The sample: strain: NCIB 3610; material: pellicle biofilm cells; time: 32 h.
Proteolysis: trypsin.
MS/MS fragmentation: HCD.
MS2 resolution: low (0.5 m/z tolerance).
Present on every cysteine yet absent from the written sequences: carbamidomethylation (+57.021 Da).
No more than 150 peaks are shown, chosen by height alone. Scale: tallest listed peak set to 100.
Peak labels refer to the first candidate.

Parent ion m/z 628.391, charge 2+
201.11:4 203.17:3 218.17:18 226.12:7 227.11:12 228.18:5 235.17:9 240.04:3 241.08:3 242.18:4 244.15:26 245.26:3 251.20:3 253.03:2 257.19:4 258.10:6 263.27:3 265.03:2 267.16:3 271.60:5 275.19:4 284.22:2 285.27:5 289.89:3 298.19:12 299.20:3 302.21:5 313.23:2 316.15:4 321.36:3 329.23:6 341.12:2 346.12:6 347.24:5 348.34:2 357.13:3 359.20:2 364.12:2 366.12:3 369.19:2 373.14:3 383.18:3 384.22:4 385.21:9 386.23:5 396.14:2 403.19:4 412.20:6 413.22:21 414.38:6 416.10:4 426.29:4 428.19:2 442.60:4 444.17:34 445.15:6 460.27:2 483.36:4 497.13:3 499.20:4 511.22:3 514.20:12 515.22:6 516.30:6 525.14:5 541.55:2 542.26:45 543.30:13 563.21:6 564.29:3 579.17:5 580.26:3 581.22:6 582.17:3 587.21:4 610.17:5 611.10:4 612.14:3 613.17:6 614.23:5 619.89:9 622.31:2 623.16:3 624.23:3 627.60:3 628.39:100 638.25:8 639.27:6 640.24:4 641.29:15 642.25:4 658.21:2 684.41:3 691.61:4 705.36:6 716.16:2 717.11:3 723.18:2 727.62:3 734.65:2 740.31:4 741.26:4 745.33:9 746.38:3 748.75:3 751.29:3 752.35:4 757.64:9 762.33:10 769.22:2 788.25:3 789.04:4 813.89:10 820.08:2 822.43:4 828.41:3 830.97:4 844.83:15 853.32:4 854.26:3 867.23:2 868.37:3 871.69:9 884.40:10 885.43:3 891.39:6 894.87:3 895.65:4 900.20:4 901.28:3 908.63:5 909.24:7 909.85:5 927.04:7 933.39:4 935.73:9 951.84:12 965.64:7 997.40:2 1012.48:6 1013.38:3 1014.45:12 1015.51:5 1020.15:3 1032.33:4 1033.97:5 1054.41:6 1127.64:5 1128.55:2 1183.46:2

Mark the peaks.
275.19 is y2, 403.19 is y3, 516.30 is y4, 587.21 is y5, 745.33 is y7, 1014.45 is y10, 1127.64 is y11, 242.18 is b2, 412.20 is b4, 511.22 is b5, 740.31 is b8, 257.19 is y2-H2O, 258.10 is y2-NH3, 385.21 is y3-H2O, 581.22 is b6-NH3, 384.22 is a4, 483.36 is a5, 641.29 is y6-NH3 or a7, 582.17 is b6-NH3 iso1, 746.38 is y7 iso1, 1015.51 is y10 iso1, 1128.55 is y11 iso1

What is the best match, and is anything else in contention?
KIGLVSAALQQK
Confidence: 99%